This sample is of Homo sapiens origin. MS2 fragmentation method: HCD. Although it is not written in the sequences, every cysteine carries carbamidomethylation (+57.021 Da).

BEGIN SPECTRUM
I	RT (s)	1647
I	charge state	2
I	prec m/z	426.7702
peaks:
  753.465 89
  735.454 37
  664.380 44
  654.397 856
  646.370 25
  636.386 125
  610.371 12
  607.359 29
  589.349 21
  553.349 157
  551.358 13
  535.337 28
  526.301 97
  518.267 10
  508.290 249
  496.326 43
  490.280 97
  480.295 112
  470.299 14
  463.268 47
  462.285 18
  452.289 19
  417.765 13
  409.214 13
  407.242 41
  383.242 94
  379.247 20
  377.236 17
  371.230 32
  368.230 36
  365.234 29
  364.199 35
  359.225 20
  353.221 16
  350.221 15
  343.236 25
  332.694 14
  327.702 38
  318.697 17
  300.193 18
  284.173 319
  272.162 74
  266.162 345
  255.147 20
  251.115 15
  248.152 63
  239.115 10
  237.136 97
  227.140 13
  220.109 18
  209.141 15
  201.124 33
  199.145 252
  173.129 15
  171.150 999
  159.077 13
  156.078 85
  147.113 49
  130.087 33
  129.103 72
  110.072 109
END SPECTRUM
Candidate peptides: {"VVTGLVHK": 0.99}
PTMs: none; Chemical formula: C39H69N11O10; Mass error: +3.5 ppm; Share of listed intensity explained: 78%; Cleavages seen: 7 of 7; Protein: Malonate--CoA ligase ACSF3, mitochondrial (ACSF3, Q4G176); Organism: Homo sapiens; Order not fixed by the main ion series: none
Peaks accounted for: 171.150 (a2), 654.397 (y6), 266.162 (y2-H2O), 284.173 (y2), 199.145 (b2), 553.349 (y5), 636.386 (y6-H2O), 110.072 (imm. H), 237.136 (internal VH), 383.242 (y3), 753.465 (y7), 272.162 (internal TGL), 129.103 (y1-H2O), 147.113 (y1), 496.326 (y4), 407.242 (internal GLVH), 327.702 (y6++), 735.454 (y7-H2O), 368.230 (y7-H2O++), 130.087 (y1-NH3), 201.124 (internal VT), 371.230 (internal VTGL), 365.234 (y3-H2O), 452.289 (b5-H2O), 300.193 (b3), 377.236 (y7++), 318.697 (y6-H2O++), 173.129 (internal VT-CO), 209.141 (internal VH-CO), 350.221 (internal LVH), 470.299 (b5), 159.077 (internal TG), 417.765 (precursor-H2O++), 551.358 (b6-H2O)